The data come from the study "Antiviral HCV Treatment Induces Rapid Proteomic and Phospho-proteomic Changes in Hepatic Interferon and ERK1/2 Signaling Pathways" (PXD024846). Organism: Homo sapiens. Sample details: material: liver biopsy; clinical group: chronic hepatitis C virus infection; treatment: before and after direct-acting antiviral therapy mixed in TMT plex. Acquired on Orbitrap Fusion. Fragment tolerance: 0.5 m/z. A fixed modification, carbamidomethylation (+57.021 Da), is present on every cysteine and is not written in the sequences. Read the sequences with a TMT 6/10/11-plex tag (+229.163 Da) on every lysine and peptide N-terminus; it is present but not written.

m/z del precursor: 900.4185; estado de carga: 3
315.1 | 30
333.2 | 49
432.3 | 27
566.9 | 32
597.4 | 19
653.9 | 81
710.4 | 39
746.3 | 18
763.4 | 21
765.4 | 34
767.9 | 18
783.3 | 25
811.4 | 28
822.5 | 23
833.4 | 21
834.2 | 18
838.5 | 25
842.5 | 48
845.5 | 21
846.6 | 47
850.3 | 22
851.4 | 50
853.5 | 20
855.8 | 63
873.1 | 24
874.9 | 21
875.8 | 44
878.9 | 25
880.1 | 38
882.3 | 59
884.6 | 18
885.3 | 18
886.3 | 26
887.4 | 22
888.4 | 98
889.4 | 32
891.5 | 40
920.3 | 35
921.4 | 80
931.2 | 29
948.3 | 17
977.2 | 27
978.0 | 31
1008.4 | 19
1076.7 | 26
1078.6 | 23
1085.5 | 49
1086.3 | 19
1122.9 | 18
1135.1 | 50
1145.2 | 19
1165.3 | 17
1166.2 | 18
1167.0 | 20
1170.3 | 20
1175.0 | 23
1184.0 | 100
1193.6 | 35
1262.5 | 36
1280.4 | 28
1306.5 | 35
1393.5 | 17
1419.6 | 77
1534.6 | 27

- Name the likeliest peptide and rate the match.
  #1 LCDFGVSGQLIDSM[+15.9949]ANS[+79.9663]FVGTR (0.95)

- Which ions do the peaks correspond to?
  315.1 a1 or y3-H2O | 333.2 y3 | 432.3 y4 | 597.4 b9²⁺ | 710.4 b11²⁺ | 746.3 y6 | 765.4 b4 | 767.9 b12²⁺ | 811.4 b13²⁺ | 822.5 b5 | 833.4 y8-H3PO4 | 846.6 y15²⁺ | 875.8 b14-H2O²⁺ | 885.3 b14²⁺ | 920.3 b15²⁺ | 921.4 b6 | 931.2 y8 | 1008.4 b7 | 1078.6 y9 | 1085.5 b18-H3PO4²⁺ | 1165.3 y10 | 1175.0 b19-H2O²⁺ | 1184.0 b19²⁺ | 1193.6 b9 | 1280.4 y11 | 1306.5 b10 | 1393.5 y12 | 1419.6 b11 | 1534.6 b12

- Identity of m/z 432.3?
  m/z 432.3 represents y4, namely the last 4 residues (VGTR), charge 1+.

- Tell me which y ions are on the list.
  y3, y4, y6, y8, y9, y10, y11, y12 and y15.